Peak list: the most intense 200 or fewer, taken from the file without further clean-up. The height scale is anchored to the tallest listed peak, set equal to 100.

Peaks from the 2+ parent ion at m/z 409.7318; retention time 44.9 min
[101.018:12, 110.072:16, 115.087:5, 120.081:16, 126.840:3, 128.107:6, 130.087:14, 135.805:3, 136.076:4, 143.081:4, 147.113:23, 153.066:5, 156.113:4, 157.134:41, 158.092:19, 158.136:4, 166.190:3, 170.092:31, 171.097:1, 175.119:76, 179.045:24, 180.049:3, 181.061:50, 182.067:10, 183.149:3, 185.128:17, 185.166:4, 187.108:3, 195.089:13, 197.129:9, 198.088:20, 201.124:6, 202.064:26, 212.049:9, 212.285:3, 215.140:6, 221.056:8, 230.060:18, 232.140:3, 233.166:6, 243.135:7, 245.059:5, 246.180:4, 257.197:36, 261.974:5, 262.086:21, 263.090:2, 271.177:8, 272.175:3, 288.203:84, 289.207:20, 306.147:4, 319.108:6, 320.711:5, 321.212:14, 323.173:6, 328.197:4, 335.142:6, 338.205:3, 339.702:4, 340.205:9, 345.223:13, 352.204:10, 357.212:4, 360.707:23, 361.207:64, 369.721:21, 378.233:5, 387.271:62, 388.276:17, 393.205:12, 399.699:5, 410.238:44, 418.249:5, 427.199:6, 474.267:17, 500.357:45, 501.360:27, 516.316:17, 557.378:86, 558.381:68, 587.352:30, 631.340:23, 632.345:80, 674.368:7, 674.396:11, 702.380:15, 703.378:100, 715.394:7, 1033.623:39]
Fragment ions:
- y1 +R, 175.119
- y2 +L, 288.203
- y3 +V, 387.271
- y4 +L, 500.357
- y5 +G, 557.378
- b2 +NM[Oxidation], 262.086
- b3 +G, 319.108
- y1-NH3, 158.092
- y2-NH3, 271.177
- b2-CH4SO, 198.088
- b2-NH3, 245.059
- b2 M+1, 263.090
- y2 M+1, 289.207
- y3 M+1, 388.276
- y4 M+1, 501.360
Putative peptide: NM[Oxidation]GLVLR (firm)
Elemental formula: C34H63N11O10S; Theoretical neutral mass: 817.4480 Da; Explained intensity: 30%; Protein match: Dynein heavy chain at 62B (Dhc62B, Q7KVA7); Position in protein: 964-970; Taxon: Drosophila melanogaster

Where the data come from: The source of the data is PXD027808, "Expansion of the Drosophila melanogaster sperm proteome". Source species: Drosophila melanogaster. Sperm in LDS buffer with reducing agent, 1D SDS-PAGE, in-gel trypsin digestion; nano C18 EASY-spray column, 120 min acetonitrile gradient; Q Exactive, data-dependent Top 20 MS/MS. Recorded for this sample: strain: w1118; material: sperm from seminal vesicles; time: 7 days old; medium: cornmeal medium. The proteins underwent trypsin digestion. These spectra were measured on Q Exactive.